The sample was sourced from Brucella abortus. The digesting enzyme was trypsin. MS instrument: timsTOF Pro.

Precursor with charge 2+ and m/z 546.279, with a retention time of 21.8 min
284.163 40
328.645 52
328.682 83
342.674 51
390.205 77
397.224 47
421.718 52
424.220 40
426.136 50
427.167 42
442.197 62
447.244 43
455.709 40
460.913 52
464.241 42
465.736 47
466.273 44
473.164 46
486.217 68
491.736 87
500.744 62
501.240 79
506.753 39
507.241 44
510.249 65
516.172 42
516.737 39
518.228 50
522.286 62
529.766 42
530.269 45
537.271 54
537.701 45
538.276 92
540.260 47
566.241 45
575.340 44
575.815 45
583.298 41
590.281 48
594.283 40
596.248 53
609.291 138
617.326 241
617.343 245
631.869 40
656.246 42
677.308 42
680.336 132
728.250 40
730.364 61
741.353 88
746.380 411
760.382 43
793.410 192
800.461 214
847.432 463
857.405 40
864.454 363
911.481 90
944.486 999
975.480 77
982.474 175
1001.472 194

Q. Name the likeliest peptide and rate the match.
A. FPTENLNTR
Confidence: 98%

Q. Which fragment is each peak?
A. 390.205 is y3; 424.220 is y7++; 442.197 is int PTEN; 464.241 is y8-NH3++; 537.271 is precursor-H2O++; 617.343 is y5; 746.380 is y6; 847.432 is y7; 944.486 is y8

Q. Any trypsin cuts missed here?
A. There are none.

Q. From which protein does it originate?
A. Beta-ketoacyl synthase (BruAb1_0865, Q57DQ3), residues 48 to 56.

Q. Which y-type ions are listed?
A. y3, y5, y6, y7 and y8.